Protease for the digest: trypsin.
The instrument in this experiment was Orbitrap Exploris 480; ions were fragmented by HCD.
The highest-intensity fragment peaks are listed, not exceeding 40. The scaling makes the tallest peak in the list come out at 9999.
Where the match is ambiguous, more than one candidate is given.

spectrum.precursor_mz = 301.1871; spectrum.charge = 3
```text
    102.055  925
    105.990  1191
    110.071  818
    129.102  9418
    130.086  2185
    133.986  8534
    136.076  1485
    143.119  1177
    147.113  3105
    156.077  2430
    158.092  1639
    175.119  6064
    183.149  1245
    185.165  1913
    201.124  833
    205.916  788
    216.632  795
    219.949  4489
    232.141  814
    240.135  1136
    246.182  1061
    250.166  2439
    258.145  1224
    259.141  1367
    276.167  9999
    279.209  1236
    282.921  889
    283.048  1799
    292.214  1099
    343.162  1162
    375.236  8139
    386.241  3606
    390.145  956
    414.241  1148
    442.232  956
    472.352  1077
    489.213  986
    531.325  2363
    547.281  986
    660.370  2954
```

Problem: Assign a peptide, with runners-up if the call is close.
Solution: IKEGVVTR (98%)

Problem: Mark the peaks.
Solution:
y2	276.167
y3	375.236
y1	175.119
y6	660.370
y5	531.325
y1-NH3	158.092
y2-NH3	259.141
imm(E)	102.055

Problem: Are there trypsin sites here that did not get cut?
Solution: 1, located after K2.

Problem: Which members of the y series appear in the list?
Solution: y1, y2, y3, y5 and y6.

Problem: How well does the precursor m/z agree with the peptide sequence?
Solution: We calculate m/z 301.1870, so the error is +0.2 ppm.

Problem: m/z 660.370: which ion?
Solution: m/z 660.370 is identified as y6, representing the last 6 residues (EGVVTR), charge 1+.